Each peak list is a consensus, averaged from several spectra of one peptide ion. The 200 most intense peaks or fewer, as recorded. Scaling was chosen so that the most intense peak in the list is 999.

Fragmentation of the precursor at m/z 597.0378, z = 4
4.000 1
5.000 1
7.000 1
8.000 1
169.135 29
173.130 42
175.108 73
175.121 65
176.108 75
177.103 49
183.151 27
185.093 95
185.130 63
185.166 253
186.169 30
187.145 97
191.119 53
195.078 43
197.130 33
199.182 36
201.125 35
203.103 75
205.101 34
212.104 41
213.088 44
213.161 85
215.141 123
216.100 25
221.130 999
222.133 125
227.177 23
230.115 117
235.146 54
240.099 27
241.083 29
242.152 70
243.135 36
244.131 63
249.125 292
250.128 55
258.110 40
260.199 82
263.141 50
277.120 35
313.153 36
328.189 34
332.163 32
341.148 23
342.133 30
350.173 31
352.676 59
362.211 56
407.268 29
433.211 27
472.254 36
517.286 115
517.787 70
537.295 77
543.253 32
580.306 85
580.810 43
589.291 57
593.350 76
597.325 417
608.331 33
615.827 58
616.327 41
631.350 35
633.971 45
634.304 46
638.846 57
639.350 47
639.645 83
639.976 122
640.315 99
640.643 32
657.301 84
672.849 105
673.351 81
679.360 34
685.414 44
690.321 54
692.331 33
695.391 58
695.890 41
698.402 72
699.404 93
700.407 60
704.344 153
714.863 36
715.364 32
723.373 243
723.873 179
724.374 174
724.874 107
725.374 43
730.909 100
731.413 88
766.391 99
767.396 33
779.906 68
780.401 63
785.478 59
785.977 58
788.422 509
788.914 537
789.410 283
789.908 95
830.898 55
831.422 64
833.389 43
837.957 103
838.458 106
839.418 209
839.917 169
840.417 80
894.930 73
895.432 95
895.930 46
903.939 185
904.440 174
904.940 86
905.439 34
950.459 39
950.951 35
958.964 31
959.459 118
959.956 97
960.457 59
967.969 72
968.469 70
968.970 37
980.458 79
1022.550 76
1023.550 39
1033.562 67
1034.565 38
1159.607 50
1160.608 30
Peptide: TFTTQETMTNAHSARDWFLK (0.99)
PTMs: none
Chemical formula: C105H157N29O33S
Theoretical neutral mass: 2384.1219 Da
Organism: Escherichia coli
Annotation: internal TT-CO (175.11), internal TT-H2O (185.09), internal TT (203.10), internal TQ-H2O (212.10), internal TN (216.10), a2 (221.13), a2+i (222.13), internal TQ (230.12), internal QE-H2O (240.10), b2 (249.13), b2+i (250.13), internal QE (258.11), y2 (260.20), b3-H2O (332.16), b3 (350.17), y3 (407.27), b4-H2O (433.21), y9^2 (580.31), y9^2+i (580.81), y4 (593.35), y10^2 (615.83), y10^2+i (616.33), y11^2 (672.85), y11^2+i (673.35), b6-H2O (690.32), y12-NH3^2 (714.86), y12-NH3^2+i (715.36), y12^2 (723.37), y12^2+i (723.87), y12^2+2i (724.37), y12^2+3i (724.87), y15-H2O^2 (894.93), y15-NH3^2 (895.43), y15-NH3^2+i (895.93), y15^2 (903.94), y15^2+i (904.44), y15^2+2i (904.94), y15^2+3i (905.44), y16-H2O^2 (958.96), y16-NH3^2 (959.46), y16-NH3^2+i (959.96), y16-NH3^2+2i (960.46), y16^2 (967.97), y16^2+i (968.47), y16^2+2i (968.97), y8 (1022.55), y8+i (1023.55), y9 (1159.61), y9+i (1160.61)

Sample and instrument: The origin of the sample is Escherichia coli. Fragmentation mode: HCD.